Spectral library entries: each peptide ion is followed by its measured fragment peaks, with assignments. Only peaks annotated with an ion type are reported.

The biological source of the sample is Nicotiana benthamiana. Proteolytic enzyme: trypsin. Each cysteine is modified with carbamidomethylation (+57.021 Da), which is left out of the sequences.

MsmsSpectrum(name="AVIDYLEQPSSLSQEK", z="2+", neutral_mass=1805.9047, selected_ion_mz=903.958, peak_list=[
    (404.2090,10,"y3"),
    (406.1940,5,"internal YLE"),
    (491.2430,5,"y4"),
    (521.2260,13,"internal DYLE"),
    (534.2920,12,"a5"),
    (562.2860,50,"b5"),
    (604.3330,7,"y5"),
    (647.3750,5,"a6"),
    (675.3720,14,"b6"),
    (691.3620,5,"y6"),
    (778.3940,7,"y7"),
    (804.4240,23,"b7"),
    (875.4450,100,"y8"),
    (932.4660,11,"b8"),
    (986.4820,14,"y9-NH3"),
    (1003.5070,7,"y9"),
    (1132.5610,18,"y10"),
    (1245.6310,11,"y11"),
    (1806.9100,34,"precursor")
])
Estimated probability: 0.99

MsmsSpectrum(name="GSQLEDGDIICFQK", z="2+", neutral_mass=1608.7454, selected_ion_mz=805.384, peak_list=[
    (275.1700,43,"y2"),
    (436.1600,27,"internal CFQ"),
    (487.2500,35,"a5"),
    (515.2360,42,"b5"),
    (687.2880,31,"b7"),
    (695.3490,31,"y5"),
    (724.3390,100,"y12-H2O++"),
    (802.3280,24,"b8"),
    (808.4240,25,"y6"),
    (1028.5000,23,"b10"),
    (1207.5500,23,"y10-NH3"),
    (1224.5640,62,"y10"),
    (1337.6350,24,"y11")
])
Estimated probability: 0.99